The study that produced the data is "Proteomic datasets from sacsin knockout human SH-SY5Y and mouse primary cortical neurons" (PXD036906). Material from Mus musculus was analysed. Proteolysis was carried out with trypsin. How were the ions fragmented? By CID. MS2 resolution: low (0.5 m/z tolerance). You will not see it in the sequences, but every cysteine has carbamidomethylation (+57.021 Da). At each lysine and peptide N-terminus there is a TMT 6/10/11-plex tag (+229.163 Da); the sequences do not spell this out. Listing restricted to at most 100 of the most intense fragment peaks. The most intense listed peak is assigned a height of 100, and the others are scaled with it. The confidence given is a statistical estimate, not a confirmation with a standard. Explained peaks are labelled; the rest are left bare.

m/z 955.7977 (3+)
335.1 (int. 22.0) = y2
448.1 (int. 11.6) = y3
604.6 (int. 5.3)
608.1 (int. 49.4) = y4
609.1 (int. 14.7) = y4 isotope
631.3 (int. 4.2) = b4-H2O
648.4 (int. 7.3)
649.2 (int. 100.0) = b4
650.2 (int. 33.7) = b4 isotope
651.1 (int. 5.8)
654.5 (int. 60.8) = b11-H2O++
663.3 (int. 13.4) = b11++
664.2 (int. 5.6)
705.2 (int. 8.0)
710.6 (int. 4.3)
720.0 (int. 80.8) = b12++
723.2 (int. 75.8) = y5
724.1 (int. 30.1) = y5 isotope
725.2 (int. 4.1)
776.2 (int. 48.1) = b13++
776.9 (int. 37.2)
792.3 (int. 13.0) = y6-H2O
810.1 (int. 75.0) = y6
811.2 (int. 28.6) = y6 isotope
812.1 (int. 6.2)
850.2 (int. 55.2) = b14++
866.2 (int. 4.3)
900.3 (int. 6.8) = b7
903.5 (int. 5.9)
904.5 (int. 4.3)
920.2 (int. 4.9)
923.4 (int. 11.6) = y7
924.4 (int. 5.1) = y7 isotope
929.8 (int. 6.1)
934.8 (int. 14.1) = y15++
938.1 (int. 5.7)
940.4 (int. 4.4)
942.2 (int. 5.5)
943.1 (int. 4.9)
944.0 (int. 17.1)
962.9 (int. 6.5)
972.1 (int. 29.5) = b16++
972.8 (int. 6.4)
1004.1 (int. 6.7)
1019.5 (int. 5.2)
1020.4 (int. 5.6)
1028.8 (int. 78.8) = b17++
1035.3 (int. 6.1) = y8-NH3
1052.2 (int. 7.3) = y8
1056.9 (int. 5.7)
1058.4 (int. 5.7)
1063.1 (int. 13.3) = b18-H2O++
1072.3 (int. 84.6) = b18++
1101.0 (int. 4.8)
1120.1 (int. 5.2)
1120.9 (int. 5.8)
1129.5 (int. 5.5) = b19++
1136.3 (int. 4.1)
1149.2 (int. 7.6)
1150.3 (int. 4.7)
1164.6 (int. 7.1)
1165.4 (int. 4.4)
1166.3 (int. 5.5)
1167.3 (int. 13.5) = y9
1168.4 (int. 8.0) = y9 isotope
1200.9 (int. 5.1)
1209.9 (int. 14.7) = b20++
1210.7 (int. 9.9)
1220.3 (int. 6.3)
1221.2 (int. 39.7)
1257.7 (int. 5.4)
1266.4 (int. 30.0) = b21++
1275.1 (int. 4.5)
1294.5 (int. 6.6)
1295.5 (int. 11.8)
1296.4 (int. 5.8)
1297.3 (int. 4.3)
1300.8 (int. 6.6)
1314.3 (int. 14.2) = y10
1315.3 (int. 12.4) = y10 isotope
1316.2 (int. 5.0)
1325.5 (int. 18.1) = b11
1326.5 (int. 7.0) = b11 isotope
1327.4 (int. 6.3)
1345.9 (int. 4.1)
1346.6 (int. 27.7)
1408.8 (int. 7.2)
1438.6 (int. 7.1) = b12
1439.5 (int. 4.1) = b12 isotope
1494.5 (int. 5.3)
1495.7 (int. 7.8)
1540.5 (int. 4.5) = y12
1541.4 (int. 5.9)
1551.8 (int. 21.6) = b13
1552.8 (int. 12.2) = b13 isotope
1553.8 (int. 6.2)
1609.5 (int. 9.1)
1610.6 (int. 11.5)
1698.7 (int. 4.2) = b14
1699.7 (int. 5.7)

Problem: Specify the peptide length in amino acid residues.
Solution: A total of 23 residues.

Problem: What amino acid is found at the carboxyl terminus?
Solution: Arginine [R].

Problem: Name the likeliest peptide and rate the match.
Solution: ACSTPPGPQTVLIFDELSDCLCR - 99%

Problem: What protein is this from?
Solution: Mitochondrial intermediate peptidase (Mipep, A6H611), residues 93 to 115.

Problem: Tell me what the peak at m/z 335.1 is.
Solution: The ion at m/z 335.1 is y2, corresponding to the last 2 residues (CR), charge 1+.

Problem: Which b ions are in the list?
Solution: b4, b7, b11, b12, b13, b14, b16, b17, b18, b19, b20 and b21.

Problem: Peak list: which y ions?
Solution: y2, y3, y4, y5, y6, y7, y8, y9, y10, y12 and y15.